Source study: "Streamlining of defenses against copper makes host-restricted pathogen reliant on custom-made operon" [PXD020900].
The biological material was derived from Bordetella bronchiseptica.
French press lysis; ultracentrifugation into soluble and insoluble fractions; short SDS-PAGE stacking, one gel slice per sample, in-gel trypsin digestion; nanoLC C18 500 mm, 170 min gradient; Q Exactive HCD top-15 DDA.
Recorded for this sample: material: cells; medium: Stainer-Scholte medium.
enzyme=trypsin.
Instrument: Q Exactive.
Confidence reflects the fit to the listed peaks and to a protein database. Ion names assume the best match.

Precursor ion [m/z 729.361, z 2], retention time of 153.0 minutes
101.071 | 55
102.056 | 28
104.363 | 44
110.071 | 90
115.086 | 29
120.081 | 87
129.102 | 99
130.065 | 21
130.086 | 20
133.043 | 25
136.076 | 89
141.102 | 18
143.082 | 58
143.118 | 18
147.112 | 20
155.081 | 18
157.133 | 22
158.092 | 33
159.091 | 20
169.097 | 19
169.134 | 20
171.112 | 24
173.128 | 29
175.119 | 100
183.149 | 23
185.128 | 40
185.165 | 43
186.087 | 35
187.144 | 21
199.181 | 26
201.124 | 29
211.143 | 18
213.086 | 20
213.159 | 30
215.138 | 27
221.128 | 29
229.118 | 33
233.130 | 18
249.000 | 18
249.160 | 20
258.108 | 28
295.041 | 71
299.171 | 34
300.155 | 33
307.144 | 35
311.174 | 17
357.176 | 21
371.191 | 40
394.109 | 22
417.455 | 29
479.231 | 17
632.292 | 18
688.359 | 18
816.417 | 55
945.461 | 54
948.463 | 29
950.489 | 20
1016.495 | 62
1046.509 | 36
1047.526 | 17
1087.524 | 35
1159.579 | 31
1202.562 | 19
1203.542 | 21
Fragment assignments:
* 175.119 = y1 +R
* 688.359 = y6
* 816.417 = y7 +Q
* 945.461 = y8 +E
* 1016.495 = y9 +A
* 1087.524 = y10 +A
* 1202.562 = y11 +D
* 143.082 = b2 +AA
* 371.191 = b4 +LD
* 158.092 = y1-NH3
* 115.086 = a2
* 258.108 = internal DAA
* 300.155 = internal ALD
* 101.071 = imm. Q
* 102.056 = imm. E
Call: AALDAAEQELEAAR - 0.90
Mods: none
Monoisotopic mass: 1456.7158 Da
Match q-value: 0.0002
Source protein: UPF0229 protein L490_4161 (L490_4161, A0ABR4RJS7)
Residues the ladder does not order: E9-A13